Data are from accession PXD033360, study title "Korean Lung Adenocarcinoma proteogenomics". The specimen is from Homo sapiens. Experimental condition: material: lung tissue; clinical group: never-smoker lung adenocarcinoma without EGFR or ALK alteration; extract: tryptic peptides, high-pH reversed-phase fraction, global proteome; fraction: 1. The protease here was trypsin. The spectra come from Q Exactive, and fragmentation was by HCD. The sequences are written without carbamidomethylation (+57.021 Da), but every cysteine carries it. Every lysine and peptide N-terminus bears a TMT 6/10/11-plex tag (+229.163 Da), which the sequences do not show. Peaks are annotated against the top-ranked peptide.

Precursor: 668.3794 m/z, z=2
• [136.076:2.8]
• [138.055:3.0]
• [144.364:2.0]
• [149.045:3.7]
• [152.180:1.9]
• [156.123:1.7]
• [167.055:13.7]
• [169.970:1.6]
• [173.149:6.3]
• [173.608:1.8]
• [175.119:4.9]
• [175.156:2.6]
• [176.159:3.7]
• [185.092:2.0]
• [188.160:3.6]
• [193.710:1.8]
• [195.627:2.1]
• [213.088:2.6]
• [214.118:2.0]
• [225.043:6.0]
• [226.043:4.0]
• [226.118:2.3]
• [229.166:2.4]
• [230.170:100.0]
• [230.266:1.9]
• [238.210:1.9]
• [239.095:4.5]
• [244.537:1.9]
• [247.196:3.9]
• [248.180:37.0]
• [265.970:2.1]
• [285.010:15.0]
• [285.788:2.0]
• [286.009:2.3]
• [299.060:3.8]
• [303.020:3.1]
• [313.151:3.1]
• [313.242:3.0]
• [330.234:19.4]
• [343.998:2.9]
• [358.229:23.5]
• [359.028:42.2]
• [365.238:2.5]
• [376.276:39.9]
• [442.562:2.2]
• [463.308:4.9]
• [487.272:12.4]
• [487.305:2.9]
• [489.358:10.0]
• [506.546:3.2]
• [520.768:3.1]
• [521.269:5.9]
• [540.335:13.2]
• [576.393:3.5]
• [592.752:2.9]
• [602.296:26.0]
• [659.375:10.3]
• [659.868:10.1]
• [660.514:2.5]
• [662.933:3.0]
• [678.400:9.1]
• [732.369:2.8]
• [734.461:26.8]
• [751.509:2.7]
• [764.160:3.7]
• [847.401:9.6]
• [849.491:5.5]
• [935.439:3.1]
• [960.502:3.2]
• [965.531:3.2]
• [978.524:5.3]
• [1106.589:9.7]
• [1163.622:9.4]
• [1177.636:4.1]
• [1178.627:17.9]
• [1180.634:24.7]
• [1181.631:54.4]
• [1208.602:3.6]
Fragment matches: intact tag at 230.170, y1 at 376.276, y5 at 734.461, b3 at 602.296, b1 at 358.229, a1 at 330.234, b2 at 487.272, precursor-18^2+ at 659.375, precursor-17^2+ at 659.868, y2 at 489.358, b6 at 847.401, y6 at 849.491, y7 at 978.524, y3 at 576.393
Candidate: QEDGTSLK, 99%
Mods: only the fixed ones; Precursor error: -0.4 ppm; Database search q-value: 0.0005; Species: Homo sapiens; Order taken from the database: G4-T5